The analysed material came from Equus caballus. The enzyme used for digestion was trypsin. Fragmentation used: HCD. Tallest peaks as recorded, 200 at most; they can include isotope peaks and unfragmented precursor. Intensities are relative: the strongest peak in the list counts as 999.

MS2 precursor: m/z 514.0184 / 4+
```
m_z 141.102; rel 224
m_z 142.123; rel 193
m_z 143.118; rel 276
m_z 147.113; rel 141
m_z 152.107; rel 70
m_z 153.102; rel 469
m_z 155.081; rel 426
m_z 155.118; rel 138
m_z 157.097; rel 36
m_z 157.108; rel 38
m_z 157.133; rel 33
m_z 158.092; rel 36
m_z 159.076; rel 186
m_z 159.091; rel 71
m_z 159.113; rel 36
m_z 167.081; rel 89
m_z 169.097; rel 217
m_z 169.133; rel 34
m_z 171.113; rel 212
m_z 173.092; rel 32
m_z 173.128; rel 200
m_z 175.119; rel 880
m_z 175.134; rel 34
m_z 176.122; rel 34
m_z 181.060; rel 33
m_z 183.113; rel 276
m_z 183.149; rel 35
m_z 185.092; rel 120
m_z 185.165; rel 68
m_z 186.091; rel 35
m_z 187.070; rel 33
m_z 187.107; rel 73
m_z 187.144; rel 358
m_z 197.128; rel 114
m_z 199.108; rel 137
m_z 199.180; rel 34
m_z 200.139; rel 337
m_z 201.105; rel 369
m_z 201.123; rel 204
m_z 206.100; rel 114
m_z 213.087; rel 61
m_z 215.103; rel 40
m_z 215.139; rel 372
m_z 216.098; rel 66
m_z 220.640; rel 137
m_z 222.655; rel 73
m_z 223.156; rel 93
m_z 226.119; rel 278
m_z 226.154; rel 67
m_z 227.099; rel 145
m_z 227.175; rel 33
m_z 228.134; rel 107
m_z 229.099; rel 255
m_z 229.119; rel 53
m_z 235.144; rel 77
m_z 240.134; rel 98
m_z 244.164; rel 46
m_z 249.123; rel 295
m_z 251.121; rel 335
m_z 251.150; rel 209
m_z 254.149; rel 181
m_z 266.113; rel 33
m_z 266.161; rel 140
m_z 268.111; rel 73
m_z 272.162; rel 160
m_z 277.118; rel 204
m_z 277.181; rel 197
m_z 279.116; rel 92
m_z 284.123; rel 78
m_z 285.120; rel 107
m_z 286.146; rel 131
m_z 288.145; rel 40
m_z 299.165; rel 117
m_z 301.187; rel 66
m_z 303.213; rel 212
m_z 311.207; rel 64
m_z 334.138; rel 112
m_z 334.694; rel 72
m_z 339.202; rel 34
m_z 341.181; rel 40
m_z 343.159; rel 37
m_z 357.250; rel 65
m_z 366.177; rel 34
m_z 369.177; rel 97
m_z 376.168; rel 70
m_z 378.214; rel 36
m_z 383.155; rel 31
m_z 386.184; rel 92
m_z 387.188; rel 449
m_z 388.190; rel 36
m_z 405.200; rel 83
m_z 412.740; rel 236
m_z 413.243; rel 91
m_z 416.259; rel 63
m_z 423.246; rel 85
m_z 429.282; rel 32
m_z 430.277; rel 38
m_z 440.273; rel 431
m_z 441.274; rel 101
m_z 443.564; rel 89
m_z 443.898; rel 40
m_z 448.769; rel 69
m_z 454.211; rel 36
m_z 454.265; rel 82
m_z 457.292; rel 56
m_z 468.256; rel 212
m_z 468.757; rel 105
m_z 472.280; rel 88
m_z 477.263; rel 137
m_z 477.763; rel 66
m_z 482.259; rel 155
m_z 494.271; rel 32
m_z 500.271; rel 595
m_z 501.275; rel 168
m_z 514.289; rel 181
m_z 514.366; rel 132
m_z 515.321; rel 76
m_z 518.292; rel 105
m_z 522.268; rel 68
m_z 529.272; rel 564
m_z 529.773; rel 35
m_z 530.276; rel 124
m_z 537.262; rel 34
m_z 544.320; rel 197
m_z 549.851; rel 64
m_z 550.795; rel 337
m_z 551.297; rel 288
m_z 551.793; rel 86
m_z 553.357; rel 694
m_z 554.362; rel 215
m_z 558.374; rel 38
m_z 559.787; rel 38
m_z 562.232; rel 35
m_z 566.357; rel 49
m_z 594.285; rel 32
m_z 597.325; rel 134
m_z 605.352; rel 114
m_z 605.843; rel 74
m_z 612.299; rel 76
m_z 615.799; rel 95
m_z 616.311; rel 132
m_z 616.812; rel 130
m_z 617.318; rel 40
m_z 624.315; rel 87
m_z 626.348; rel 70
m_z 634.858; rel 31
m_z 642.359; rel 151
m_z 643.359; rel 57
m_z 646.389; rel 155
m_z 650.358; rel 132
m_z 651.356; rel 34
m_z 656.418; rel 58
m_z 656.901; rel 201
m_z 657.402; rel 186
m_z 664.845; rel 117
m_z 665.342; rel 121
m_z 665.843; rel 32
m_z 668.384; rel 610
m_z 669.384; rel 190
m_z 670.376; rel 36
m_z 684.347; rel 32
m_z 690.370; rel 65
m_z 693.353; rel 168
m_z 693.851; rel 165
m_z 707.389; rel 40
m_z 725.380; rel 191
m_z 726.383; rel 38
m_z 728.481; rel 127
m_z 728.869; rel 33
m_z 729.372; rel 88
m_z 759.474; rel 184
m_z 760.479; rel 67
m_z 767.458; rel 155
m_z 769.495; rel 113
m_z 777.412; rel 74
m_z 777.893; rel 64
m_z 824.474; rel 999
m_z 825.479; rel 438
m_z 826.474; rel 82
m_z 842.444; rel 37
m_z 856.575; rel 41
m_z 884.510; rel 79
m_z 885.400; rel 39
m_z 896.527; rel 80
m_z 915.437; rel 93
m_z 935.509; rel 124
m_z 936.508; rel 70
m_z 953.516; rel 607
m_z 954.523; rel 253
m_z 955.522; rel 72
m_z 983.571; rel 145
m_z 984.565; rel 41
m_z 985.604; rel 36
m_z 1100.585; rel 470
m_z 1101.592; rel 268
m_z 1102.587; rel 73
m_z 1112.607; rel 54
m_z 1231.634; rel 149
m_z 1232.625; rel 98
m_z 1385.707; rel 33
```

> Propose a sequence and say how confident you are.
ITGLDPAGPMFEGVDIHKR
Estimated confidence: near certain

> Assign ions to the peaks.
int PA-CO (141.102); int GL-CO (143.118); int GP (155.081); int GV (157.097); y1-H2O (157.108); y1-NH3 (158.092); int TG (159.076); int PA (169.097); int GL (171.113); y1 (175.119); y1 13C (176.122); int DP-CO (185.092); int EG (187.070); int VD-CO (187.107); a2 (187.144); b2-H2O (197.128); int PM-CO (201.105); int LD-CO (201.123); int DP (213.087); int VD (215.103); b2 (215.139); y3(2+) (220.640); int IH-CO (223.156); int PAG (226.119); int PM (229.099); int LD (229.119); a3 (244.164); int FE-CO (249.123); int MF-CO (251.121); int IH (251.150); b3-H2O (254.149); int HK (266.161); b3 (272.162); int FE (277.118); y4(2+) (277.181); int MF (279.116); int DPA (284.123); y2 (303.213); int FEG (334.138); y5(2+) (334.694); int DIH (366.177); int PMF (376.168); int TGLD (387.188); int TGLD 13C (388.190); y7(2+) (412.740); y7(2+) 13C (413.243); y3-NH3 (423.246); y3 (440.273); y3 13C (441.274); y11(3+) (443.564); y11(3+) 13C (443.898); int PAGPM (454.211); y8-H2O(2+) (468.256); y8-H2O(2+) 13C (468.757); a5 (472.280); y8(2+) (477.263); y8(2+) 13C (477.763); b5-H2O (482.259); int DIHK (494.271); b5 (500.271); b5 13C (501.275); y9(2+) (550.795); y9(2+) 13C (551.297); y4 (553.357); y4 13C (554.362); int PMFEG (562.232); b6 (597.325); y10(2+) (616.311); y10(2+) 13C (616.812); y10(2+) 13C2 (617.318); b7-H2O (650.358); b7-H2O 13C (651.356); y11(2+) (664.845); y11(2+) 13C (665.342); y11(2+) 13C2 (665.843); y5 (668.384); y5 13C (669.384); y12-H2O(2+) (684.347); y12(2+) (693.353); y12(2+) 13C (693.851); b8 (725.380); b8 13C (726.383); y13(2+) (728.869); y6 (767.458); y7 (824.474); y7 13C (825.479); y8-H2O (935.509); y8-H2O 13C (936.508); y8 (953.516); y8 13C (954.523); y8 13C2 (955.522); y9 (1100.585); y9 13C (1101.592); y9 13C2 (1102.587); y10 (1231.634); y12 (1385.707)
Probable co-eluting peptide: NIDVLEKAVKLAAR, 3+, precursor 513.98. Ions: b2 (228.134); b3 (343.159); y4 (430.277); y5 (558.374); y7 (728.481); y8 (856.575)